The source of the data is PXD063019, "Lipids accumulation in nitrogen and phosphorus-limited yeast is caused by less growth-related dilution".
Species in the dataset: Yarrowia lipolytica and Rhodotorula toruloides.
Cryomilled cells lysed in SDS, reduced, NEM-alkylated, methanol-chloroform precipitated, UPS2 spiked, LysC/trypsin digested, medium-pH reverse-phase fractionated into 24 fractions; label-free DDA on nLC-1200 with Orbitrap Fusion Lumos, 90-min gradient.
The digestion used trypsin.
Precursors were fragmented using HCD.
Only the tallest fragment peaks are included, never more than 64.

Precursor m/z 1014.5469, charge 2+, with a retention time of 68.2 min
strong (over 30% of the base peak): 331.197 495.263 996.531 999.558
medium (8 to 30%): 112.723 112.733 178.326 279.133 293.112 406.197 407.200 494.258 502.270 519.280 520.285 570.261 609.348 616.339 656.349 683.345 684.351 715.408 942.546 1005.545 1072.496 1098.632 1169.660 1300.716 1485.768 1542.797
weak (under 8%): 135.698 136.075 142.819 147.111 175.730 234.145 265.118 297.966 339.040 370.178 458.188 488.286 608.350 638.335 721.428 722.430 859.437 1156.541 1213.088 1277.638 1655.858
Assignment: IGTTLGGGAMAVGGGIVGAGGAVGK
Match probability: 50%
Could also be: IGTTLGGGAMAVGGGLVGAGGAVGK, 50%
Neutral mass: 2027.079 Da
Fragment ions, taking the likeliest candidate: y1 147.111; y6 488.286; y8 616.339; y9 715.408; y12 942.546; y13 999.558; y14 1098.632; y15 1169.660; y16 1300.716; y19 1485.768; y20 1542.797; y21 1655.858; b10 859.437; p-18^2+ 1005.545